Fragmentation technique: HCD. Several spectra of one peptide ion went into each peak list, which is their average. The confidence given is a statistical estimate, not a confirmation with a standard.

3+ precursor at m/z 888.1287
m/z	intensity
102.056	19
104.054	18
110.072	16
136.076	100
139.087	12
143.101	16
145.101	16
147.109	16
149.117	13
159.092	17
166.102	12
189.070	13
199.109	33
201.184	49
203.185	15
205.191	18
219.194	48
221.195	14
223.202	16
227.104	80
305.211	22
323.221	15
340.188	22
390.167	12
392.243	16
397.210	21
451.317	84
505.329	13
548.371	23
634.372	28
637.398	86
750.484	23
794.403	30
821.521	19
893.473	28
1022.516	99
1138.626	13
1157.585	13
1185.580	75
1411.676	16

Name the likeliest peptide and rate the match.
[iTRAQ8plex]-SLEC[Carbamidomethyl]VEYPELGMEAIWK[iTRAQ8plex]
Confidence: firm

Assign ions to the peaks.
imm(E): 102.056
imm(M): 104.054
imm(Y): 136.076
imm(W): 159.092
internal-GM: 189.070
internal-PE-CO: 199.109
internal-PE: 227.104
intact tag: 305.211
internal-PEL: 340.188
internal-EYP: 390.167
b1: 392.243
internal-PELG: 397.210
y1: 451.317
b2: 505.329
b3: 634.372
y2: 637.398
y3: 750.484
b4: 794.403
y4: 821.521
b5: 893.473
b6: 1022.516
y7: 1138.626
a7: 1157.585
b7: 1185.580
b9: 1411.676

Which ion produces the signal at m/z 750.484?
m/z 750.484 is due to y3, that is, the last 3 residues (IWK), charge 1+.